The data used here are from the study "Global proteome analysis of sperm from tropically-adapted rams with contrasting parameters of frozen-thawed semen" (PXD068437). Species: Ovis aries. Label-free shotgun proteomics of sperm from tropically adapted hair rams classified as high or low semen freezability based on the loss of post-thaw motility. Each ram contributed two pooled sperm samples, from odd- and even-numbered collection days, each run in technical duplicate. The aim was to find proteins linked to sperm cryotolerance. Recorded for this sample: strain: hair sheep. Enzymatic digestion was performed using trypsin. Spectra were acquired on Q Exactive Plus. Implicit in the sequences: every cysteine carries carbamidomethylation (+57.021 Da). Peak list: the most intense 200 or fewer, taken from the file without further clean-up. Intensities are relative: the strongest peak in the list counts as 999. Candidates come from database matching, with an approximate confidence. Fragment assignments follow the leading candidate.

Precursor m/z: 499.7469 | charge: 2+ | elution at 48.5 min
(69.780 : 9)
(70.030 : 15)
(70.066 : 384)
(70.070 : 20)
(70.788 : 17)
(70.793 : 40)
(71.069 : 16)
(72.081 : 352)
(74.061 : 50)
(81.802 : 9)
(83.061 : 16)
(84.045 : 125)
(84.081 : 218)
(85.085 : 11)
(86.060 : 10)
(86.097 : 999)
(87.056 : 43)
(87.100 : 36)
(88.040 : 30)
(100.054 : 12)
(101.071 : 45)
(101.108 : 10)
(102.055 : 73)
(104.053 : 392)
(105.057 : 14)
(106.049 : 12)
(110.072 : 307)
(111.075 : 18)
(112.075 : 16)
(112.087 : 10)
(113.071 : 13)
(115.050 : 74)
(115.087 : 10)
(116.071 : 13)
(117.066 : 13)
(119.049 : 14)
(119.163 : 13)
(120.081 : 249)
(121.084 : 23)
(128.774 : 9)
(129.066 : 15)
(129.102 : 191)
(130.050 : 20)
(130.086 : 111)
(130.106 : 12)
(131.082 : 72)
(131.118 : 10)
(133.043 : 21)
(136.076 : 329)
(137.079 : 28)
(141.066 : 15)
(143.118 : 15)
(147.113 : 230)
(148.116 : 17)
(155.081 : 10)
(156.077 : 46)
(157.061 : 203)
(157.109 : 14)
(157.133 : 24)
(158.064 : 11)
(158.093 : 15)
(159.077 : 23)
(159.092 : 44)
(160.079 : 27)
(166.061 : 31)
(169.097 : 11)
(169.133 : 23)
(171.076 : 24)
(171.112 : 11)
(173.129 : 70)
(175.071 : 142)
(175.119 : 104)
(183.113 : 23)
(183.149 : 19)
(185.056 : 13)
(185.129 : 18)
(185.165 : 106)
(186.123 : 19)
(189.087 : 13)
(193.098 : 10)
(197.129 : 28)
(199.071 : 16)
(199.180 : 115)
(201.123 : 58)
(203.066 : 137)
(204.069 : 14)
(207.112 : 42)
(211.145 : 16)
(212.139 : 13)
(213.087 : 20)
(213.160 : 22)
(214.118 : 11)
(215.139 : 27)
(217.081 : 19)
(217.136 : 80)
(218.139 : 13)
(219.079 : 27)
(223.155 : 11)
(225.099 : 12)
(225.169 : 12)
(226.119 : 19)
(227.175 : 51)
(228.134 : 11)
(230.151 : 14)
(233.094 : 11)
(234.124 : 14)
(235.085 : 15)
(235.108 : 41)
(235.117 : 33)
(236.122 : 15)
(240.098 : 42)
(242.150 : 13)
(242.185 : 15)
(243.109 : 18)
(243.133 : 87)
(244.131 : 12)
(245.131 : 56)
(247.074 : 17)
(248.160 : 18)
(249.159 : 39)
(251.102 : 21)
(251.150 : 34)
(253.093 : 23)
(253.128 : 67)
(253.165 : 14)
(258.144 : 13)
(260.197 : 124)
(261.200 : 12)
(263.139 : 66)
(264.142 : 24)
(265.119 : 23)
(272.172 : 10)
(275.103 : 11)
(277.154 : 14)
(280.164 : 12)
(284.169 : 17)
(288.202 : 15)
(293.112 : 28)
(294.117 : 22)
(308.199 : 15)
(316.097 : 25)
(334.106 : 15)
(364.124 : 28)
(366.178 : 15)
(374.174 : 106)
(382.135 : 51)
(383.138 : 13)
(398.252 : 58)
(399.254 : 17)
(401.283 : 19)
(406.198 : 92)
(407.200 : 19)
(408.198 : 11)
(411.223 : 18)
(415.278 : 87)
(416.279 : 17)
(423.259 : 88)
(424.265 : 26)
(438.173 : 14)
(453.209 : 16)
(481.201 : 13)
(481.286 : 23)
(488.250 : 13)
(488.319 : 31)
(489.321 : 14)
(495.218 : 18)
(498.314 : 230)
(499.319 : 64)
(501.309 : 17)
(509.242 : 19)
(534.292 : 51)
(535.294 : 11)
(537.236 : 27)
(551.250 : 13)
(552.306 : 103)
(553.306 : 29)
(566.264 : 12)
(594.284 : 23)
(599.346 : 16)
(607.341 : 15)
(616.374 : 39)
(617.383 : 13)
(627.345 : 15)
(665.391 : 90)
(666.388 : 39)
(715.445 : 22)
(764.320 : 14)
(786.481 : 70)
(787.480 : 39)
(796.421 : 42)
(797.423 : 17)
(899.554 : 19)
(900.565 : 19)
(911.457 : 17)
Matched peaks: 147.113: y1 +K; 260.197: y2 +L; 423.259: y3 +Y; 552.306: y4 +E; 665.391: y5 +L; 796.421: y6 +M; 911.457: y7 +D; 203.066: b2 +SD; 334.106: b3 +M; 129.102: y1-18; 130.086: y1-17; 242.185: y2-18; 534.292: y4-18; 185.056: b2-18; 316.097: b3-18; 175.071: a2; 374.174: internal-MLE; 406.198: internal-LEY; 537.236: internal-MLEY; 84.045: imm E-18; 84.081: imm K-17; 86.097: imm L/I; 88.040: imm D; 101.108: imm K; 102.055: imm E; 104.053: imm M; 136.076: imm Y; 85.085: imm K-17 isotope; 87.100: imm L/I isotope; 105.057: imm M isotope; 130.106: y1-18 isotope; 137.079: imm Y isotope; 148.116: y1 isotope; 204.069: b2 isotope; 261.200: y2 isotope; 407.200: internal-LEY isotope; 424.265: y3 isotope; 535.294: y4-18 isotope; 553.306: y4 isotope; 797.423: y6 isotope
Putative peptide: SDMLEYLK [99%]
Elemental formula: C44H71N9O15S
Matched intensity: 42%
Cleavages seen: 7 of 7
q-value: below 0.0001
Observed mass: 997.479 Da
Residues whose order the peaks leave open: none